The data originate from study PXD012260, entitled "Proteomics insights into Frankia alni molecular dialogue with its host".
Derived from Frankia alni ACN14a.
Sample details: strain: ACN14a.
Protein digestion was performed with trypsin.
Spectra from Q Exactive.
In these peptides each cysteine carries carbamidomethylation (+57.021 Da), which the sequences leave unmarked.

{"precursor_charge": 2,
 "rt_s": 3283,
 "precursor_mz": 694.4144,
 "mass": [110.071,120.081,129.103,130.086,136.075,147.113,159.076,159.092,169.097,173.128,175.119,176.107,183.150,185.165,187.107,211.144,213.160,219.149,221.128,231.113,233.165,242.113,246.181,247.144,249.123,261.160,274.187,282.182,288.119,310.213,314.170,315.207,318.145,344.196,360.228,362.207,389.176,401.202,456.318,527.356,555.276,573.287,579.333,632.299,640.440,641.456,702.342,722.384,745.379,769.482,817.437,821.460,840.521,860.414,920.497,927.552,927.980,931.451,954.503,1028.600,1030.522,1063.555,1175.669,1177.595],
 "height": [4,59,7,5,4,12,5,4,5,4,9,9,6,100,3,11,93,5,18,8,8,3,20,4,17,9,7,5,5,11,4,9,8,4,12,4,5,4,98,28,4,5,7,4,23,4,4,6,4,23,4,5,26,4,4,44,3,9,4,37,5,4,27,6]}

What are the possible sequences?
1. VLFTSAELAPIVK | 99%

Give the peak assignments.
120.081: immonium F, 129.103: y1-H2O+, 130.086: y1-NH3+, 147.113: y1+, 159.076: SA internal, 169.097: AP internal, 183.150: PI-CO internal, 185.165: a2+, 211.144: PI internal, 213.160: b2+, 221.128: FT-CO internal, 231.113: FT-H2O internal, 233.165: LF-CO internal, 246.181: y2+, 249.123: FT internal, 261.160: LF internal, 282.182: LAP internal, 288.119: SAE internal, 310.213: PIV internal, 314.170: AEL internal, 344.196: LFT-H2O internal, 360.228: b3+, 362.207: LFT internal, 401.202: SAEL internal, 456.318: y4+, 527.356: y5+, 579.333: y11-H2O++, 640.440: y6+, 769.482: y7+, 840.521: y8+, 927.552: y9+, 1028.600: y10+, 1175.669: y11+
Probably co-isolated: LVFVADLADGDVR (2+), giving 175.119: y1+, 274.187: y2+, 632.299: y6+, 860.414: y8+, 931.451: y9+, 1030.522: y10+